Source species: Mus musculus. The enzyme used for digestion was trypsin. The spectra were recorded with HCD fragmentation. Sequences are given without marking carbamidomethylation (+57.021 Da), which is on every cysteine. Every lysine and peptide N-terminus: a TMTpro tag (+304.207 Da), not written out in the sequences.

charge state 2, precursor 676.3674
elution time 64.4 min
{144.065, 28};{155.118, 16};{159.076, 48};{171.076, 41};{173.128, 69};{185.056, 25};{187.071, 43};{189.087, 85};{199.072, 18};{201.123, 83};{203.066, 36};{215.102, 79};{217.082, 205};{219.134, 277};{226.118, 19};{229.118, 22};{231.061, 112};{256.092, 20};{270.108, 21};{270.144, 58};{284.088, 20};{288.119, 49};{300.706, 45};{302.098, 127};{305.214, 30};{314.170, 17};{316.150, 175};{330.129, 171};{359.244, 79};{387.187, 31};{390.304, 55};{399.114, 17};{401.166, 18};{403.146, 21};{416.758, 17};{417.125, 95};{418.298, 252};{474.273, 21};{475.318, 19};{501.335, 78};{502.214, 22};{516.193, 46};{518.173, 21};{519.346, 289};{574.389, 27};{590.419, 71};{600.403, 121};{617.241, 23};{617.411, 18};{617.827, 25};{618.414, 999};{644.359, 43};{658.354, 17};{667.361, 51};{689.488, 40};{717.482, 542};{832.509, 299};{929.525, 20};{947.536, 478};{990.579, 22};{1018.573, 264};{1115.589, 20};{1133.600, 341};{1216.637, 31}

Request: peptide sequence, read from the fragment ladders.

Precursor at m/z 676.3674 and 2+, hence neutral mass 1350.720 Da.

Series: b; read from: N-terminus; start: a proton (1.007):
b1 418.298: +417.291 = L/I with the terminal +304.21
b2 519.346: +101.048 = T
b3 618.414: +99.068 = V
b4 717.482: +99.068 = V
b5 832.509: +115.027 = D
b6 947.536: +115.027 = D
b7 1018.573: +71.037 = A
b8 1133.600: +115.027 = D
From the last b ion to the whole peptide (MH+, less water): 200.12 = a gap consistent with L/I + S, or T + V

What the steps support is LTVVDDAD[200.12 Da]; they leave the rest open. Mass does not tell L from I, so L stands for either.

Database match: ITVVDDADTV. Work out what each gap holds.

- TV: calculated 200.116, observed 200.12
The peptide's calculated mass is 1350.720 Da.

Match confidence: confident
Peaks accounted for: [(159.076, "int. DA-CO"), (187.071, "int. DA"), (189.087, "int. DT-CO"), (199.072, "int. DT-H2O"), (201.123, "y2-H2O"), (203.066, "int. DD-CO"), (215.102, "int. VD"), (217.082, "int. DT"), (219.134, "y2"), (231.061, "int. DD"), (270.108, "int. ADT-H2O"), (288.119, "int. ADT"), (302.098, "int. DDA"), (305.214, "tag ion"), (314.170, "int. VVD"), (316.150, "y3-H2O"), (330.129, "int. VDD"), (387.187, "y4-H2O"), (390.304, "a1"), (401.166, "int. VDDA"), (403.146, "int. DADT"), (417.125, "int. DDAD"), (418.298, "b1"), (501.335, "b2-H2O"), (502.214, "y5-H2O"), (519.346, "b2"), (590.419, "a3"), (600.403, "b3-H2O"), (617.241, "y6-H2O"), (618.414, "b3"), (667.361, "precursor-H2O++"), (689.488, "a4"), (717.482, "b4"), (832.509, "b5"), (929.525, "b6-H2O"), (947.536, "b6"), (990.579, "a7"), (1018.573, "b7"), (1115.589, "b8-H2O"), (1133.600, "b8"), (1216.637, "b9-H2O")]